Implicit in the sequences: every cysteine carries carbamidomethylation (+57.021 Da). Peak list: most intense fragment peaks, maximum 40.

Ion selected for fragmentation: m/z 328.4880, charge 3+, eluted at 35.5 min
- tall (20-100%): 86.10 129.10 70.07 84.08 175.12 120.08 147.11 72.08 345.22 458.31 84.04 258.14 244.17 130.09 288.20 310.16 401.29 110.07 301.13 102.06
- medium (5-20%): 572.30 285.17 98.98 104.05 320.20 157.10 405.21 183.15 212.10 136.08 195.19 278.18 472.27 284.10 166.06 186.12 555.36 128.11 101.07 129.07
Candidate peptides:
1) GKFDEMEK (0.90)
PTMs: none
Formula: C42H66N10O15S
Precursor error: -0.8 ppm
Share of listed intensity explained: 33%
Bonds covered: 2 of 7
From protein: Nexilin (Nexn, Q7TPW1)
Species: Mus musculus
Measured neutral mass: 982.442 Da
Explained peaks:
immonium E-H2O 84.04
immonium K-NH3 84.08
immonium E 102.06
immonium M 104.05
immonium F 120.08
y1-H2O 129.10
y1-NH3 130.09
y1 147.11
b2 186.12
y2-H2O 258.14

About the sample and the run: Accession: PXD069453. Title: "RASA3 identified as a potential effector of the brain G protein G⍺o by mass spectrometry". Derived from Mus musculus. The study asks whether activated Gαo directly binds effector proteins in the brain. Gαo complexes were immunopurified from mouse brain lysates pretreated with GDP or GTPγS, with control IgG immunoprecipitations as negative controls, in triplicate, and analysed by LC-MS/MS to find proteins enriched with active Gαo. Sample conditions: material: whole brain lysate immunoprecipitate; treatment: control IgG IP; extract: gel plug in-gel tryptic digest. The digestion used trypsin. The measurements used Q Exactive Plus as the mass spectrometer and HCD for fragmentation.